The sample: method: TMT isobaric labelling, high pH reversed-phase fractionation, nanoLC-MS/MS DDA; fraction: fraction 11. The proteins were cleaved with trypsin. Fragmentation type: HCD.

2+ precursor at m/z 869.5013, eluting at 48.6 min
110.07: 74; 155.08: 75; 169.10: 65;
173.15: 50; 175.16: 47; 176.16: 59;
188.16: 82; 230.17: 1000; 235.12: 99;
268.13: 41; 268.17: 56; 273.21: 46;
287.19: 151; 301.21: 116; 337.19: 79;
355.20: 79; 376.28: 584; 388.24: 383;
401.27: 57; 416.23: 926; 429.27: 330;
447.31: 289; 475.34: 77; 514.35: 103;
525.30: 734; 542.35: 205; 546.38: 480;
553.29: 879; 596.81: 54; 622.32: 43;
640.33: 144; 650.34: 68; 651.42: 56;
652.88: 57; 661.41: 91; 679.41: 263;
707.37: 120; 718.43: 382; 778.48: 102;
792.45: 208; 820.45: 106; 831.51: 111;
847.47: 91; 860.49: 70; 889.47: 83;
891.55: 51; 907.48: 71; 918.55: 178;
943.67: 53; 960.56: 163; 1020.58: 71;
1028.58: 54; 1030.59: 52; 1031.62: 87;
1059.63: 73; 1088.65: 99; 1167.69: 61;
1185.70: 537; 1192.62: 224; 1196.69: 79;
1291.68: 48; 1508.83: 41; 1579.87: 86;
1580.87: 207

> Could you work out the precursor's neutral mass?
Mass (neutral) 1736.988 Da, computed as (m/z − 1.00728) × 2.

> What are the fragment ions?
| m/z | ion |
|---|---|
| 376.28 | y1 |
| 447.31 | y2 |
| 546.38 | y3 |
| 661.41 | y4 |
| 718.43 | y5 |
| 831.51 | y6 |
| 918.55 | y7 |
| 1088.65 | y9 |
| 1185.70 | y10 |
| 287.19 | b1 |
| 416.23 | b2 |
| 553.29 | b3 |
| 707.37 | b5 |
| 820.45 | b6 |
| 907.48 | b7 |
| 1192.62 | b10 |
| 596.81 | b10++ |
| 1291.68 | b11 |
| 1167.69 | y10-H2O |
| 652.88 | y11-H2O++ |
| 889.47 | b7-H2O |
| 388.24 | a2 |
| 525.30 | a3 |
| 792.45 | a6 |
| 860.49 | prec-H2O++ |
| 155.08 | internal PG |
| 235.12 | internal HP |
| 268.17 | internal PGL |
| 355.20 | internal PGLS |
| 110.07 | H immonium |
| 230.17 | intact tag |

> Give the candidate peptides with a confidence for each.
1. (+229.16)-GEHPGLSIGDVAK(+229.16), 0.99